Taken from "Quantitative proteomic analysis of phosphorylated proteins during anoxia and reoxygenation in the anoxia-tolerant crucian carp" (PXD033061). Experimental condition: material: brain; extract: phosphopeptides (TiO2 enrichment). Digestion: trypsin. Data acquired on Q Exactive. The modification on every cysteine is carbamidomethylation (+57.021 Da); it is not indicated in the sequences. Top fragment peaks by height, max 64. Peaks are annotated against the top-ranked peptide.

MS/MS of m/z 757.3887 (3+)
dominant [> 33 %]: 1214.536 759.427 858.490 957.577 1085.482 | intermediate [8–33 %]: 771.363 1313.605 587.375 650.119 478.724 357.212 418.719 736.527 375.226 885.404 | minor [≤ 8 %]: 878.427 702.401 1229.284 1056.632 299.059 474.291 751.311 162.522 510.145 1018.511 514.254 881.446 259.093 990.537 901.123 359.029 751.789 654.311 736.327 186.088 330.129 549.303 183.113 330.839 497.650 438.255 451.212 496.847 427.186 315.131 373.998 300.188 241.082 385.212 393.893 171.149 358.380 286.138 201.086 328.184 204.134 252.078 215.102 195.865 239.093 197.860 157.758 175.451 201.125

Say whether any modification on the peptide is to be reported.
Modifications to report: none.

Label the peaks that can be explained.
375.226 → y3
474.291 → y4
587.375 → y5
702.401 → y6
759.427 → y7
858.490 → y8
957.577 → y9
1056.632 → y10
771.363 → b7
885.404 → b8
478.724 → b9++
1085.482 → b10
1214.536 → b11
1313.605 → b12
357.212 → y3-H2O
186.088 → int. NA
201.086 → int. AE
241.082 → int. EE-H2O
259.093 → int. EE
286.138 → int. GDL
315.131 → int. NAE
328.184 → int. EVV
330.129 → int. AEE

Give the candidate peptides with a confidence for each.
DGEKNNINAEEVVVGDLVEVK (prob. 0.99)

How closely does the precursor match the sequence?
Calc. m/z 757.3885, error +0.2 ppm.

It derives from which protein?
Sodium/potassium-transporting ATPase subunit alpha (LOC113044615, A0A6P6JLB6, Carassius auratus), residues 177 to 197.

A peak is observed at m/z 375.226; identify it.
The peak at m/z 375.226 is assigned to y3, which represents the last 3 residues (EVK), charge 1+.

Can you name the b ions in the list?
b7, b8, b9, b10, b11 and b12.